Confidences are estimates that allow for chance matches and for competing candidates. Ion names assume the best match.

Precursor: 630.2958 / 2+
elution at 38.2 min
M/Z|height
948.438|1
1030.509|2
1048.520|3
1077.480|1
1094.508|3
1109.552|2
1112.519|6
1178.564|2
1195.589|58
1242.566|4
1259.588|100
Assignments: b7-NH3+ = 948.438, b8-CH4SO+ = 1030.509, b8-NH3+ = 1077.480, b8+ = 1094.508, prec+ = 1259.588
What it could be:
- RRM(+15.99)EVYNEF (prob. 0.60)
- something unlisted (prob. 0.40)
Precursor neutral mass: 1258.577 Da

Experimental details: Source organism: Homo sapiens. Sample conditions: strain: HCT116; material: colon cancer cells. No protease step here; the peptides were measured undigested. MS/MS acquired on Orbitrap Fusion Lumos.